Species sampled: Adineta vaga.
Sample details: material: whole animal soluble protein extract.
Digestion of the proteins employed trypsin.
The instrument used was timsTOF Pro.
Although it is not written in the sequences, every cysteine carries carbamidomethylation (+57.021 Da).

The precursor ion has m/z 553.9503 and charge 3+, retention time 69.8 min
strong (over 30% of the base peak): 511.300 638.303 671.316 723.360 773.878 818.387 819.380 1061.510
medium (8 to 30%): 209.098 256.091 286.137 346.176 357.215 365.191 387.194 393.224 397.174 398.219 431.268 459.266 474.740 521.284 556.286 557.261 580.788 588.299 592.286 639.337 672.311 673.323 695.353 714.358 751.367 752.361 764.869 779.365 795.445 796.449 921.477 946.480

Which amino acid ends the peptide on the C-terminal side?
Arginine [R].

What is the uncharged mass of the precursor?
Using (m/z − 1.00728) × 3, the mass is 1658.829 Da.

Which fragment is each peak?
y6 818.387; y12(2+) 723.360; y5 671.316; y10(2+) 638.303; y13(2+) 773.878; y8 1061.510; y4 556.286; y13-H2O(2+) 764.869; y7 946.480; y3 393.224; internal-GID 286.137; b7 714.358; y9(2+) 580.788

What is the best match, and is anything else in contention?
  LTGIDVDKFDYFAR, 99%